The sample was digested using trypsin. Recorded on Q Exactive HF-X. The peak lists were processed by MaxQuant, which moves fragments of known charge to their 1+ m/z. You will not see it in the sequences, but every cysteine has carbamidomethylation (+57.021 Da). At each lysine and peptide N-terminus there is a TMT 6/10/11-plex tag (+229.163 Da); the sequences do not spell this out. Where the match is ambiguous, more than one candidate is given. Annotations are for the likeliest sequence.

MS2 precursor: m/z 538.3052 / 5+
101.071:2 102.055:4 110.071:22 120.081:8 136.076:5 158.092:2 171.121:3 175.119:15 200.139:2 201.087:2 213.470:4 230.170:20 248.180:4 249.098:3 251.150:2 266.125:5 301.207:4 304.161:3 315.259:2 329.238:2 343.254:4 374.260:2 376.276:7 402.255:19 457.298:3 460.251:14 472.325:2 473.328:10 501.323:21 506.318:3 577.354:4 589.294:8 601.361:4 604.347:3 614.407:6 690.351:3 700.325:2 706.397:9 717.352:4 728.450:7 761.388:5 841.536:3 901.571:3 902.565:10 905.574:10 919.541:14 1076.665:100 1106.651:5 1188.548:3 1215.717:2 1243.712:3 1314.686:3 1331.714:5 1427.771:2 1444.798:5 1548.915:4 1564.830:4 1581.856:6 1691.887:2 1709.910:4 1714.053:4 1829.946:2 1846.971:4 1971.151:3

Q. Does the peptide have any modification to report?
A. None to report.

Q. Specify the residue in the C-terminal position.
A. Arginine, symbol R.

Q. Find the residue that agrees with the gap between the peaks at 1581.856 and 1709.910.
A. Spacing 128.054 -> glutamine (Q), residue mass 128.059.

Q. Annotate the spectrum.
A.
y_1 +R 175.12
y_2 +E 304.16
y_4 +GV 460.25
y_5 +E 589.29
y_6 +Q 717.35
y_9 +KQE 1331.71
y_10 +L 1444.80
y_11 +H 1581.86
y_12 +Q 1709.91
y_13 +H 1846.97
b_1 +A 301.21
b_2 +T 402.26
b_3 +V 501.32
b_4 +L 614.41
b_5 +N 728.45
b_6 +L 841.54
b_8 +HQ 1106.65
b_9 +H 1243.71
b_11 +LK 1714.05
b_13 +QE 1971.15
y_1-NH3 158.09
y_6-NH3 700.33
y_9-NH3 1314.69
y_10-NH3 1427.77
y_11-NH3 1564.83
y_13-NH3 1829.95
a_2 374.26
a_3 473.33
a_9 1215.72
internal LH 251.15
internal HQ 266.13
imm(Q) 101.07
imm(E) 102.06
imm(H) 110.07
whole tag 230.17

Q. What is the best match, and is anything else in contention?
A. ATVLNLHQHLKQEQEGVER (confident, 99%)

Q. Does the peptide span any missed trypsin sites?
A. Yes; the enzyme missed 1, after K11.

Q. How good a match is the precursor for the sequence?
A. We calculate m/z 538.3057, so the error is -0.9 ppm.

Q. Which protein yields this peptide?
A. Nesprin-2 (SYNE2, Q8WXH0), residues 4062 to 4080.

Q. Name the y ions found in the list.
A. y1, y2, y4, y5, y6, y9, y10, y11, y12 and y13.